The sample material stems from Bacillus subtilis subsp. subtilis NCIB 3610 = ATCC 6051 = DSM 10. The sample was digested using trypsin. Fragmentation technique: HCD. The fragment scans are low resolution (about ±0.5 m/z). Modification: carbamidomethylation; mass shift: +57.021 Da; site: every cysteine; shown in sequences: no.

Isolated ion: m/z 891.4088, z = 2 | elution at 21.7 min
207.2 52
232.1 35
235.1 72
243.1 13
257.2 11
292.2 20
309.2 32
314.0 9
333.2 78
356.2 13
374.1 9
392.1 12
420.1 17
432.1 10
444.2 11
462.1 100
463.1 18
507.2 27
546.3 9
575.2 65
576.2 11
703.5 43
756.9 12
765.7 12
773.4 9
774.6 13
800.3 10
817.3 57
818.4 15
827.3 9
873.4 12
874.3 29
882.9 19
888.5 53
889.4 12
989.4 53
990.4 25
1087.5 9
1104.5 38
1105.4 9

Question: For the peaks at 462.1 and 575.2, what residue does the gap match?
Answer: Difference 113.1, in line with leucine or isoleucine (L/I) (residue mass 113.1).

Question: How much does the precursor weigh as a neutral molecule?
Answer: Mass (neutral) 1780.803 Da, computed as (m/z − 1.00728) × 2.

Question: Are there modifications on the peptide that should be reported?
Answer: Negative.

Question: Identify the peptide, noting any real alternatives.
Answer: YAGQGSNDTANQIETGR
Estimated probability: 99%

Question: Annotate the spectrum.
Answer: y2 (232.1); y3 (333.2); y4 (462.1); y5 (575.2); y7 (817.3); y8 (888.5); y9 (989.4); y10 (1104.5); y15²⁺ (774.6); b2 (235.1); b3 (292.2); b4 (420.1); y4-H2O (444.2); y7-NH3 (800.3); y10-NH3 (1087.5); b6-H2O (546.3); a2 (207.2); a4 (392.1); y4 isotope (463.1); y5 isotope (576.2); y7 isotope (818.4); y8 isotope (889.4); y9 isotope (990.4); y10 isotope (1105.4)